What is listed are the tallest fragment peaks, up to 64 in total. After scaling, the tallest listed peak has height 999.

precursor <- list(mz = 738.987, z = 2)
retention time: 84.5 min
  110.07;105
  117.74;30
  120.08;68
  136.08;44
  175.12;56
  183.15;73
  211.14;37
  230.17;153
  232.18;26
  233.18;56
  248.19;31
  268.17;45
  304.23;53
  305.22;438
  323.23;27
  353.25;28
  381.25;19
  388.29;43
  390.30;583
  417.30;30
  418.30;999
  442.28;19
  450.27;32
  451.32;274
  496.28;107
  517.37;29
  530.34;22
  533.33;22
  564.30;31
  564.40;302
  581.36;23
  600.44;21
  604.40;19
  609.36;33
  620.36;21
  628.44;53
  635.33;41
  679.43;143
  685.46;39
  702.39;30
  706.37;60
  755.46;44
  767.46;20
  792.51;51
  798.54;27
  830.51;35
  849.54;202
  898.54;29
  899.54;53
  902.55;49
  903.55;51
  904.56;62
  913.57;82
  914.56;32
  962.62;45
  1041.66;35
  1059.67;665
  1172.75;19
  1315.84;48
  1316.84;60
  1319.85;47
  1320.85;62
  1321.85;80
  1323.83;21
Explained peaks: 183.15 (internal PL-CO), 211.14 (internal PL), 268.17 (internal PLG), 305.22 (cleaved tag), 381.25 (internal PLGL), 390.30 (a1), 418.30 (b1), 451.32 (y1), 496.28 (internal PLGLD), 530.34 (y7(2+)), 564.40 (y2), 600.44 (a3), 609.36 (internal PLGLDL), 628.44 (b3), 679.43 (y3), 685.46 (b4), 792.51 (y4), 798.54 (b5), 849.54 (y5), 913.57 (b6), 962.62 (y6), 1041.66 (y7-H2O), 1059.67 (y7)
Candidate peptides:
1. (tmtpro)-IPLGLDLK(tmtpro) [0.99]
PTMs: a TMTpro tag on the N-terminus and a TMTpro tag on K8
Bond coverage: 7 of 7
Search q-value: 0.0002
Source protein: SURP and G-patch domain-containing protein 2 (SUGP2, Q8IX01)
Residues: 298-305
Species: Homo sapiens
Neutral mass: 1475.959 Da
Stretches of unproven order: none

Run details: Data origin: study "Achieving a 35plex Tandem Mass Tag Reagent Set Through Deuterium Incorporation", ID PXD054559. The analysed material came from Homo sapiens. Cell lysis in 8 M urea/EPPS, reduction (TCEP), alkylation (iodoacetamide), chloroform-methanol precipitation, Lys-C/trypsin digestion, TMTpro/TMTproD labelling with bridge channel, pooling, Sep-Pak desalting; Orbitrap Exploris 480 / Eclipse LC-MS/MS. Sample details: material: cells. Protease: trypsin. The fragments were produced by HCD.